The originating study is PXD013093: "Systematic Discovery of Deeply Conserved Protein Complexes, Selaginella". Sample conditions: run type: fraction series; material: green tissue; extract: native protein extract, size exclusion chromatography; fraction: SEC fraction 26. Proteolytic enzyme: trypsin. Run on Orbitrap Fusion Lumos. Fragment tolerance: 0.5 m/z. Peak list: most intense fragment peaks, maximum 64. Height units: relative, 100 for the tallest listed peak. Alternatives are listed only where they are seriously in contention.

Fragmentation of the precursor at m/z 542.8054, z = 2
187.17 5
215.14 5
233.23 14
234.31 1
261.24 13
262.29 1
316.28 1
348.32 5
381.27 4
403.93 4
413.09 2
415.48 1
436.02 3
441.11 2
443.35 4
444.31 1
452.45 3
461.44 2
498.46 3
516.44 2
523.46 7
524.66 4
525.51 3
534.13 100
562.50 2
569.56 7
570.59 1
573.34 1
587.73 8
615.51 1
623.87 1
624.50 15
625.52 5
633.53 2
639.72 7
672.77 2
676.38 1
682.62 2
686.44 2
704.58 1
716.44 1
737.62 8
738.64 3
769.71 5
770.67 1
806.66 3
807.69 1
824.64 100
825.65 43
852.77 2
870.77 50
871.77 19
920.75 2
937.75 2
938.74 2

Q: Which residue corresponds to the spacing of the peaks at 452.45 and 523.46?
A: It works out to 71.01, which fits alanine (A) (residue mass 71.04).

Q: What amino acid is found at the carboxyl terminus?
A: Lysine (K)

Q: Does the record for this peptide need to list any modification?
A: No, none.

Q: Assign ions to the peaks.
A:
m/z 381.27: y(3)+ +SFK
m/z 452.45: y(4)+ +A
m/z 523.46: y(5)+ +A
m/z 624.50: y(6)+ +T
m/z 737.62: y(7)+ +L
m/z 824.64: y(8)+ +S
m/z 261.24: b(2)+ +FL
m/z 348.32: b(3)+ +S
m/z 461.44: b(4)+ +L
m/z 562.50: b(5)+ +T
m/z 633.53: b(6)+ +A
m/z 704.58: b(7)+ +A
m/z 938.74: b(9)+ +SF
m/z 806.66: y(8)-H2O+
m/z 443.35: b(4)-H2O+
m/z 233.23: a(2)+
m/z 534.13: p-H2O++
m/z 444.31: b(4)-H2O+ iso1
m/z 625.52: y(6)+ iso1
m/z 738.64: y(7)+ iso1
m/z 807.69: y(8)-H2O+ iso1
m/z 825.65: y(8)+ iso1

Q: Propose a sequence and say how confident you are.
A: FLSLTAASFK, 99%

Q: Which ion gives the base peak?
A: Peak m/z 824.64 -> y(8)+: the last 8 residues (SLTAASFK), charge 1+.

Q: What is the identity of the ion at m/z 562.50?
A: m/z 562.50 corresponds to b(5)+, i.e. the first 5 residues (FLSLT), charge 1+.

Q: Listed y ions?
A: y3, y4, y5, y6, y7 and y8.